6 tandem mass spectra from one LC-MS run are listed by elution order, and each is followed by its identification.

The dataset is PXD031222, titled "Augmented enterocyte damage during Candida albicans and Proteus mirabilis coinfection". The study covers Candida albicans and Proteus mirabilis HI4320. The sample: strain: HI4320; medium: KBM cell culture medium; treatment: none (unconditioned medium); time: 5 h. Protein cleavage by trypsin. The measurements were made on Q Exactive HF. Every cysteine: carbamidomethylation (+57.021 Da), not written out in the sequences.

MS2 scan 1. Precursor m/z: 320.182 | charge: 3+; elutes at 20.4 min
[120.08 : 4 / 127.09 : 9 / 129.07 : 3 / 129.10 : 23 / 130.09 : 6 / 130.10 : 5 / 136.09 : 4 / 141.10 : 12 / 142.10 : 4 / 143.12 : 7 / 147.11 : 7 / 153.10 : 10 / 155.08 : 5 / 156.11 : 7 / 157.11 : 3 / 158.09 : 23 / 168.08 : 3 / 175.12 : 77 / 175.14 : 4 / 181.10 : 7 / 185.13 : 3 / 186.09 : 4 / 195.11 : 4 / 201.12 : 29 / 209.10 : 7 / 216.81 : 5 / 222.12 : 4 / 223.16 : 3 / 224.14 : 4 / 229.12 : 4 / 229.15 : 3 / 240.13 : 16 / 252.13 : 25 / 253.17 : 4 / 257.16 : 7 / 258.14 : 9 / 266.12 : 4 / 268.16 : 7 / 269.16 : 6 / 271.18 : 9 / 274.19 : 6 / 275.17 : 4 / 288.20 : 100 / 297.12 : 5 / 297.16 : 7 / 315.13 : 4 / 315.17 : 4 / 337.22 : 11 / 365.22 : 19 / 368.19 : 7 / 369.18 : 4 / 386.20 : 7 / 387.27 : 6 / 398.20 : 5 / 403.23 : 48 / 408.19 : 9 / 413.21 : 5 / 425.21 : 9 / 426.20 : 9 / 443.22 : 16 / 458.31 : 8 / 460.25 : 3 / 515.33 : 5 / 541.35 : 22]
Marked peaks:
- y1 +R, 175.12
- y2 +L, 288.20
- y3 +D, 403.23
- b2 +KE, 258.14
- b3 +Q, 386.20
- b4 +G, 443.22
- y1-H2O, 157.11
- y1-NH3, 158.09
- y2-NH3, 271.18
- b2-H2O, 240.13
- b3-H2O, 368.19
- b3-NH3, 369.18
- b4-H2O, 425.21
- b4-NH3, 426.20
- internal QG, 186.09
- internal ID-CO, 201.12
- internal ID, 229.12
- internal EQG-H2O, 297.12
- internal EQG, 315.13
Peptide call: KEQGIDLR 99%

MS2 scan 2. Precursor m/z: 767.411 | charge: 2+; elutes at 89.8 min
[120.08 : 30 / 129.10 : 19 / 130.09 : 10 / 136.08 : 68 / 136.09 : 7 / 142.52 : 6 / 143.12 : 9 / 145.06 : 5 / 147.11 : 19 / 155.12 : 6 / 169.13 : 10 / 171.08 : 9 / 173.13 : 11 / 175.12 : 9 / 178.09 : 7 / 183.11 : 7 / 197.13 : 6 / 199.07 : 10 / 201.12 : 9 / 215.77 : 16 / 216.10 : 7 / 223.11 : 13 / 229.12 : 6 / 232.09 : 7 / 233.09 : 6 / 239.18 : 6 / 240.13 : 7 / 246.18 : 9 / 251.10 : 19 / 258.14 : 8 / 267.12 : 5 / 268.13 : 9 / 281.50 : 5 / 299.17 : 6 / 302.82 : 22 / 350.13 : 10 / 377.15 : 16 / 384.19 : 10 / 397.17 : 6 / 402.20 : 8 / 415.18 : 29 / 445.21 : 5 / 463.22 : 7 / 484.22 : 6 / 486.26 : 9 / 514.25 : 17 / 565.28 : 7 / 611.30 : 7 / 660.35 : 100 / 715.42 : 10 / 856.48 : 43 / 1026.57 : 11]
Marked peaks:
- y1 +K, 147.11
- y2 +V, 246.18
- y6, 660.35
- y8 +PV, 856.48
- b2 +YS, 251.10
- y1-H2O, 129.10
- y1-NH3, 130.09
- b2-H2O, 233.09
- b4-H2O, 377.15
- a2, 223.11
- internal SG, 145.06
- internal PV-CO, 169.13
- internal SI-CO, 173.13
- internal SI-H2O, 183.11
- internal PV, 197.13
- internal SI, 201.12
- internal EV, 229.12
- internal SGS, 232.09
- internal GSI-H2O, 240.13
- internal GSI, 258.14
- internal PSTE, 415.18
- internal PSTEV, 514.25
- internal PVPSTE, 611.30
- immonium Y, 136.08
Peptide call: YSGSIGLPVPSTEVK 90%

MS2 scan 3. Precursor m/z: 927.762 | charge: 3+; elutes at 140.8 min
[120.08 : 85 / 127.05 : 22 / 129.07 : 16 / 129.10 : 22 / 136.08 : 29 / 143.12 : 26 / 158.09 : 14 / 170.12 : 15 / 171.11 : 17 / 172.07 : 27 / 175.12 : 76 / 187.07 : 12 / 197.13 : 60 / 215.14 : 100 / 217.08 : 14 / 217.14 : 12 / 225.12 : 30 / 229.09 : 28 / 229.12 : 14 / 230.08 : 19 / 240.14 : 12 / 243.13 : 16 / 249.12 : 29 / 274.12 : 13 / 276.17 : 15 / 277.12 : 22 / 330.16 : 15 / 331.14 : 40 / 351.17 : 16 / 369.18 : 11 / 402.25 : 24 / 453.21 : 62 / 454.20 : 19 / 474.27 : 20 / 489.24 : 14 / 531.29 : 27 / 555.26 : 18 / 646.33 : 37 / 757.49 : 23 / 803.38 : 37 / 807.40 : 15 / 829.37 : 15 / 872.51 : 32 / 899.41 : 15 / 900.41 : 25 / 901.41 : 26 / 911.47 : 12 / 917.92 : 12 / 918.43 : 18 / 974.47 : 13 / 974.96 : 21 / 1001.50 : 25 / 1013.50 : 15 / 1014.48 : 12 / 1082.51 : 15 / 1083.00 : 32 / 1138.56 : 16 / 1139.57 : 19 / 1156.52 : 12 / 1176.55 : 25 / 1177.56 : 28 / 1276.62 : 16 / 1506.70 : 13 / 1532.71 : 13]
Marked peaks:
- y1 +R, 175.12
- y3 +QV, 402.25
- y4 +E, 531.29
- y6 +FE, 807.40
- y10^2, 646.33
- y13^2 +AQD, 803.38
- y15^2 +ND, 917.92
- y16^2 +L, 974.47
- y18^2 +SE, 1082.51
- b2 +EI, 243.13
- y1-NH3, 158.09
- b2-H2O, 225.12
- b5-H2O, 453.21
- a2, 215.14
- internal GNG, 229.09
- immonium F, 120.08
Peptide call: EIGNGFSELNDAQDQAERFEEQVR 90%

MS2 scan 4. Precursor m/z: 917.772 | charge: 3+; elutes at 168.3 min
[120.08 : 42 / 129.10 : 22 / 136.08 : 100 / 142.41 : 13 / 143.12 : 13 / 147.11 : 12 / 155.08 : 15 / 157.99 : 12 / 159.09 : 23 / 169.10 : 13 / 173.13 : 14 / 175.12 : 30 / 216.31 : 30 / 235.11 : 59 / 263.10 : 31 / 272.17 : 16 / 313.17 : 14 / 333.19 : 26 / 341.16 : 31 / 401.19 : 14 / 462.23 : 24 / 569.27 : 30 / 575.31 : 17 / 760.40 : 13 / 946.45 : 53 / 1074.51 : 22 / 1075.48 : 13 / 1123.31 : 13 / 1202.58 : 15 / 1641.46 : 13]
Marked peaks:
- y1 +R, 175.12
- y3 +SA, 333.19
- y4 +E, 462.23
- y5 +L, 575.31
- y7 +NA, 760.40
- y9 +GE, 946.45
- y10 +Q, 1074.51
- y11 +Q, 1202.58
- b2 +DF, 263.10
- a2, 235.11
- internal PG, 155.08
- internal PGWLD, 569.27
- immonium F, 120.08
- immonium Y, 136.08
- immonium W, 159.09
Peptide call: DFYPGWLDATAGGVVQQGENALESAR 90%

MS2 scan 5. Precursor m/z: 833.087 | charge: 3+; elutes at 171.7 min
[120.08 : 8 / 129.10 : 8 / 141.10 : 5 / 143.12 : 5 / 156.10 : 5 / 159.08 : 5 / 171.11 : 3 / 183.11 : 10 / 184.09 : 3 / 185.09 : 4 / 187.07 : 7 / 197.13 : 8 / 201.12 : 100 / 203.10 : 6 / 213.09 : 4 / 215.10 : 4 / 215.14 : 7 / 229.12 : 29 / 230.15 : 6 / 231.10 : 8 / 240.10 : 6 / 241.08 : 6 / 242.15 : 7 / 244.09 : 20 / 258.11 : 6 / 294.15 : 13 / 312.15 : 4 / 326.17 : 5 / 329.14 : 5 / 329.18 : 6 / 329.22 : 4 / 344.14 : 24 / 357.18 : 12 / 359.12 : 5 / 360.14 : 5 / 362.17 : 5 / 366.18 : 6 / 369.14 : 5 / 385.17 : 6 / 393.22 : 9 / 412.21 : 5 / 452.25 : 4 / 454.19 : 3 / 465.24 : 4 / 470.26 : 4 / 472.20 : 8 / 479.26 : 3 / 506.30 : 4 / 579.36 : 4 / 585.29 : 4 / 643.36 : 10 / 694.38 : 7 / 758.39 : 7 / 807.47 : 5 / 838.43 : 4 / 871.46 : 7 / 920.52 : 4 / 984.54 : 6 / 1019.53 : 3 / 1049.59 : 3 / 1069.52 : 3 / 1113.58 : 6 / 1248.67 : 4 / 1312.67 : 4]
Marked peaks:
- y2 +M[Oxidation]K, 294.15
- y3 +V, 393.22
- y4 +L, 506.30
- y5 +H, 643.36
- y6 +D, 758.39
- y7 +I, 871.46
- y8 +L, 984.54
- y9 +E, 1113.58
- y11 +AQ, 1312.67
- b2 +DL, 229.12
- b3 +D, 344.14
- b5 +AG, 472.20
- b6 +L, 585.29
- y1-H2O, 129.10
- y2-CH4SO, 230.15
- y3-CH4SO, 329.22
- y5-CH4SO, 579.36
- y7-CH4SO, 807.47
- y9-CH4SO, 1049.59
- b5-H2O, 454.19
- a2, 201.12
- internal GL-CO, 143.12
- internal DA-CO, 159.08
- internal GL, 171.11
- internal DA, 187.07
- internal LT-H2O, 197.13
- internal TE-CO, 203.10
- internal TE-H2O, 213.09
- internal LT, 215.14
- internal TE, 231.10
- internal EQ-H2O, 240.10
- internal AGL, 242.15
- internal DAG, 244.09
- internal EQ, 258.11
- internal EQA, 329.14
- internal LDAG, 357.18
- internal TEE, 360.14
- internal IDH, 366.18
- internal DHLV, 465.24
- internal LIDH, 479.26
Peptide call: DLDAGLLTEEQAQELIDHLVM[Oxidation]K 99%

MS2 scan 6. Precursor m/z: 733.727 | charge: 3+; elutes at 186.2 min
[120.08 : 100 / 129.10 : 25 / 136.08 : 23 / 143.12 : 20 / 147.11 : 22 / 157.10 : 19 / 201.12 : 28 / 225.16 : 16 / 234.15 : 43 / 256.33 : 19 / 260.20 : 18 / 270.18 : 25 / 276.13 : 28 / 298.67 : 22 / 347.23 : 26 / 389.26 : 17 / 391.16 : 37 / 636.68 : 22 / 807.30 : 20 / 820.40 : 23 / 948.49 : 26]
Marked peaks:
- y1 +K, 147.11
- y2 +S, 234.15
- y3 +L, 347.23
- y7, 820.40
- y8 +K, 948.49
- b2 +VG, 157.10
- b3 +I, 270.18
- a2, 129.10
- internal LS, 201.12
- internal FQ, 276.13
- internal FQD, 391.16
- immonium F, 120.08
Peptide call: VGIFQDLVEHLKDETQLSK 90%